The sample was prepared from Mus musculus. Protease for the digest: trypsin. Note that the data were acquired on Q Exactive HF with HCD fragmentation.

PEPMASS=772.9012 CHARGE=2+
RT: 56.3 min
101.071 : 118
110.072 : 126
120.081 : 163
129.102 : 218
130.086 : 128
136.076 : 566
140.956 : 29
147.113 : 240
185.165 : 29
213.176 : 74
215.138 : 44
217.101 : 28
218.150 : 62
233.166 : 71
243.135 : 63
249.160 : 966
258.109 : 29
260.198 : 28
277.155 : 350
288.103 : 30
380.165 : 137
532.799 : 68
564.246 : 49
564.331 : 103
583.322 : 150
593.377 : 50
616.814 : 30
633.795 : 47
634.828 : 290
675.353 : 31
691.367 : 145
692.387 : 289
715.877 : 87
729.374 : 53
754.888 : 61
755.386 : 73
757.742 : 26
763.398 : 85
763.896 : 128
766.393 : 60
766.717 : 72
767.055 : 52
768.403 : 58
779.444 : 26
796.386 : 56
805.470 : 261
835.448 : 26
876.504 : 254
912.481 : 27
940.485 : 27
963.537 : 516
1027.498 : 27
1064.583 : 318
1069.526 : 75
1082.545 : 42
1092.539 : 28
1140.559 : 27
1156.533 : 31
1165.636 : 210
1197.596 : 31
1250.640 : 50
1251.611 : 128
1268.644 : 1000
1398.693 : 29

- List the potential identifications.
  YICTTSAIQNRFK (99%)

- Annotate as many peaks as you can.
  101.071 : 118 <imm Q>
110.072 : 126 <none>
120.081 : 163 <imm F>
129.102 : 218 <y1-18>
130.086 : 128 <y1-17>
136.076 : 566 <imm Y>
140.956 : 29 <none>
147.113 : 240 <y1>
185.165 : 29 <none>
213.176 : 74 <none>
215.138 : 44 <none>
217.101 : 28 <int IC>
218.150 : 62 <none>
233.166 : 71 <none>
243.135 : 63 <none>
249.160 : 966 <a2>
258.109 : 29 <none>
260.198 : 28 <none>
277.155 : 350 <b2>
288.103 : 30 <none>
380.165 : 137 <b3>
532.799 : 68 <y9(2+)>
564.246 : 49 <b5-18>
564.331 : 103 <y4>
583.322 : 150 <y10(2+)>
593.377 : 50 <none>
616.814 : 30 <none>
633.795 : 47 <none>
634.828 : 290 <y11(2+)>
675.353 : 31 <y5-17>
691.367 : 145 <y12(2+)>
692.387 : 289 <y5>
715.877 : 87 <none>
729.374 : 53 <none>
754.888 : 61 <none>
755.386 : 73 <none>
757.742 : 26 <none>
763.398 : 85 <none>
763.896 : 128 <precursor-18(2+)>
766.393 : 60 <none>
766.717 : 72 <none>
767.055 : 52 <none>
768.403 : 58 <none>
779.444 : 26 <none>
796.386 : 56 <none>
805.470 : 261 <y6>
835.448 : 26 <none>
876.504 : 254 <y7>
912.481 : 27 <none>
940.485 : 27 <none>
963.537 : 516 <y8>
1027.498 : 27 <none>
1064.583 : 318 <y9>
1069.526 : 75 <none>
1082.545 : 42 <none>
1092.539 : 28 <none>
1140.559 : 27 <none>
1156.533 : 31 <none>
1165.636 : 210 <y10>
1197.596 : 31 <none>
1250.640 : 50 <y11-18>
1251.611 : 128 <b11>
1268.644 : 1000 <y11>
1398.693 : 29 <b12>

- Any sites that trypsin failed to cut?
  1: after R11.

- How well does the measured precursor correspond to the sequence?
  The calculated m/z comes out at 772.8981, for an error of +4.0 ppm.

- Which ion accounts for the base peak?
  For m/z 1268.644, the assignment is y11: the last 11 residues (CTTSAIQNRFK), charge 1+.